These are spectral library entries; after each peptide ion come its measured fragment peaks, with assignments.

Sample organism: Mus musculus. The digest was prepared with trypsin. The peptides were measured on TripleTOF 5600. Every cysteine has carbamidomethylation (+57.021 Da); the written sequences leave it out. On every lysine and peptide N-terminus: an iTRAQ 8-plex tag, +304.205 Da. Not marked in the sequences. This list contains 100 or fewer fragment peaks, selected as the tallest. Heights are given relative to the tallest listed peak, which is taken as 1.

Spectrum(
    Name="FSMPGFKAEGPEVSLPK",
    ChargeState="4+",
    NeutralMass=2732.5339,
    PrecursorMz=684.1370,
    m_z=np.array([110.071, 136.076, 141.092, 141.099, 143.103, 145.100, 145.112, 147.107, 155.080, 158.095, 159.109, 160.088, 161.111, 162.093, 163.109, 171.055, 175.119, 199.108, 201.104, 201.121, 201.180, 203.183, 205.190, 215.123, 219.190, 221.197, 223.108, 223.204, 227.100, 255.086, 274.183, 284.122, 284.177, 304.211, 305.208, 323.219, 326.167, 377.184, 395.189, 404.283, 405.204, 418.287, 418.303, 424.280, 434.267, 440.275, 451.309, 451.323, 451.340, 452.274, 505.298, 516.285, 521.299, 539.304, 547.339, 548.367, 569.319, 592.359, 624.344, 632.344, 642.352, 650.325, 652.336, 655.346, 670.345, 681.381, 689.400, 737.925, 738.412, 748.490, 794.406, 805.487, 824.424, 854.456, 881.433, 882.420, 883.442, 888.504, 934.521, 944.489, 972.514, 982.517, 1079.586, 1091.593, 1100.609, 1152.614, 1170.628, 1295.699, 1297.710, 1353.775, 1403.768, 1424.776, 1446.818, 1539.879, 1603.875, 1651.878, 1660.873, 1859.001, 1886.997, 2055.083]),
    i=np.array([0.135, 0.123, 0.052, 0.065, 0.275, 0.200, 0.063, 0.107, 0.073, 0.052, 0.052, 0.189, 0.041, 0.062, 0.093, 0.093, 0.099, 0.041, 0.044, 0.050, 0.569, 0.125, 0.103, 0.057, 0.391, 0.108, 0.055, 0.059, 0.086, 0.041, 0.046, 0.088, 0.071, 0.054, 0.168, 0.245, 0.051, 0.044, 0.052, 0.044, 0.047, 0.057, 0.057, 0.048, 0.045, 0.049, 0.333, 0.141, 0.049, 0.190, 0.042, 0.046, 0.124, 0.178, 0.044, 1.000, 0.056, 0.046, 0.044, 0.041, 0.057, 0.044, 0.091, 0.041, 0.221, 0.049, 0.044, 0.044, 0.044, 0.044, 0.075, 0.077, 0.070, 0.046, 0.132, 0.043, 0.067, 0.057, 0.054, 0.044, 0.044, 0.051, 0.055, 0.064, 0.044, 0.051, 0.041, 0.067, 0.046, 0.042, 0.157, 0.060, 0.042, 0.050, 0.193, 0.165, 0.101, 0.075, 0.165, 0.150]),
    annotation=["", "", "", "", "", "", "", "", "", "", "", "", "", "", "", "", "", "", "", "", "", "", "", "", "", "", "", "", "", "", "", "internal EGP", "", "", "", "", "internal PEV", "", "", "", "", "", "", "y5^2+", "", "", "", "y1", "", "b1", "", "", "b2-H2O", "b2", "", "y2", "", "", "", "", "a3", "", "b3-H2O", "", "b3", "", "", "b8^2+", "", "y4", "", "internal PGFKA", "b5", "", "", "", "", "", "internal PGFKAE", "", "", "", "", "", "", "", "", "", "", "", "", "", "", "", "b9", "", "b10", "a12", "b12", "b14-H2O"]
)
Confidence in the match: 0.99